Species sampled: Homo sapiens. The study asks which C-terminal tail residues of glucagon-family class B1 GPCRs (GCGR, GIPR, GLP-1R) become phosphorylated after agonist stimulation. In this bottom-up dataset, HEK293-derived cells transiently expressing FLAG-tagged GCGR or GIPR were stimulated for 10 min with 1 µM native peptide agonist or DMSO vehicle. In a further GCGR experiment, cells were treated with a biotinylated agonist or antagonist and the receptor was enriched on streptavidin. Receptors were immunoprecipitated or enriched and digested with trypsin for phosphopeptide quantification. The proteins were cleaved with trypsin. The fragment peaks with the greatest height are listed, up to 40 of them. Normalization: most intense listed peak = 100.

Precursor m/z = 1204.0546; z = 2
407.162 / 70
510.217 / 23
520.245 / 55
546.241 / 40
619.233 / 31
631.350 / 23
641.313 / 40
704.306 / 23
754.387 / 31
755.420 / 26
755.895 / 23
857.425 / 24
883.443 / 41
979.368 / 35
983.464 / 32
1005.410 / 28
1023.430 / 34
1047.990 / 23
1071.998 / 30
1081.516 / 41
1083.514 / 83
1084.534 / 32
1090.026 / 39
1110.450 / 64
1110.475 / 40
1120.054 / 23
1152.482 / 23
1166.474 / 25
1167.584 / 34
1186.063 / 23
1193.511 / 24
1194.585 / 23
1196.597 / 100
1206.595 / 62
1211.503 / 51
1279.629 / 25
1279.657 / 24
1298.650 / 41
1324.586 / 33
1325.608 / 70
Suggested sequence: VSLDPELEEALTSASDTELC[+57.0215]DL [fairly confident, 90%]
Modified residues: carbamidomethylation on C20
Precursor mass error: -2.0 ppm
Explained intensity: 45%
Cleavages seen: 9 of 21
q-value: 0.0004
Organism: Homo sapiens
Precursor neutral mass: 2406.095 Da
Termini: one end was not made by the enzyme
Ion assignments: [(407.162, "y(3)"), (520.245, "y(4)"), (641.313, "b(6)"), (754.387, "b(7)"), (883.443, "b(8)"), (1005.410, "y(9)-H2O"), (1023.430, "y(9)"), (1083.514, "b(10)"), (1110.450, "y(10)"), (1193.511, "y(11)-H2O"), (1196.597, "b(11)"), (1211.503, "y(11)"), (1279.629, "b(12)-H2O"), (1324.586, "y(12)")]